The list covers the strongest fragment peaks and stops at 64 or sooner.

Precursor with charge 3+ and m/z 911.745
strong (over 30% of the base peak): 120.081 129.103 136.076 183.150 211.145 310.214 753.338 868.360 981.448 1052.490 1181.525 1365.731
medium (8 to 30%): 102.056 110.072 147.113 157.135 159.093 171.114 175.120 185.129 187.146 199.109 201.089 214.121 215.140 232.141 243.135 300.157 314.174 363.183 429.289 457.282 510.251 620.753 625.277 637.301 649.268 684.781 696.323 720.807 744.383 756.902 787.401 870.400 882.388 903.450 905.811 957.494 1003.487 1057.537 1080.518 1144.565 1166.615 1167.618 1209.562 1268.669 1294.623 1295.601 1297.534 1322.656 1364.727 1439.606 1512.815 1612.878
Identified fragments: 175.120: y1 +R | 232.141: y2 +G | 363.183: y3 +M | 510.251: y4 +F | 625.277: y5 +D | 696.323: y6 +A | 753.338: y7 +G | 868.360: y8 +D | 981.448: y9 +L | 1052.490: y10 +A | 1181.525: y11 +E | 1294.623: y12 +I | 637.301: b6 | 882.388: b8 +MN | 1297.534: b13 | 1439.606: b15 +AA | 300.157: int. ALD | 314.174: int. AIE | 102.056: imm(E) | 120.081: imm(F)
Putative IDs: {"GFGFVEMNDGDAGAAIEALDGADFMGR": "very high"}
Mods: none
Elemental formula: C117H173N31O41S2
Calculated mass: 2732.1847 Da
Intensity explained: 40%
Protein: RNA-binding protein (DVU_2215, Q729Y2)
Protein positions: 45-71
Protein's organism: Nitratidesulfovibrio vulgaris
Order taken from the database: G1-E6, M7-N8, D9-G13

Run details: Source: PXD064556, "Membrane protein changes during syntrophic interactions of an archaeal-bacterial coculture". The study covers Nitratidesulfovibrio vulgaris str. Hildenborough and Methanococcus maripaludis S2. Sample conditions: material: whole cells; medium: CCMA medium, anaerobic, 37 °C; time: stationary phase. Proteins were subjected to digestion with trypsin. Mass spectrometer: Orbitrap Exploris 480. Fragmentation method: HCD.